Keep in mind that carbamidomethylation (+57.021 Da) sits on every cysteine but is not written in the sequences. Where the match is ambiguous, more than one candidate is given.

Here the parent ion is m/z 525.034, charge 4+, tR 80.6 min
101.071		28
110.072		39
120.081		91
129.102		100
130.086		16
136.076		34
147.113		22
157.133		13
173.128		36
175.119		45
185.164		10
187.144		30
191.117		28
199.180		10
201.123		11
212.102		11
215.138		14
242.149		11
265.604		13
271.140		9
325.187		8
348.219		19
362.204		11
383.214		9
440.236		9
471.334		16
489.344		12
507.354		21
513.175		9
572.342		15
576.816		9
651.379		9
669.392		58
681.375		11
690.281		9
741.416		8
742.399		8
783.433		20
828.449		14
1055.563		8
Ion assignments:
ion	m/z
y1	147.113
y3	362.204
y5	572.342
y6	669.392
y7	783.433
b7	690.281
y1-H2O	129.102
y1-NH3	130.086
y6-H2O	651.379
y7-H2O++	383.214
a1	101.071
internal QAA	271.140
internal PIN	325.187
ID: QGNM[Oxidation]TAALQAALKNPPINTK, 0.90
Molecular formula: C89H153N27O29S
Matched intensity: 37%
Species: Homo sapiens
Observed mass: 2096.107 Da
Stretches of unproven order: Q1-A7, L8-K13, P16-I17, N18-T19

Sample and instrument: Sample from Homo sapiens. Experimental condition: material: peripheral blood mononuclear cells; treatment: untreated control; extract: nuclear proteins; method: Q Exactive LC-MS/MS. Protein cleavage by trypsin. Fragmentation technique: HCD.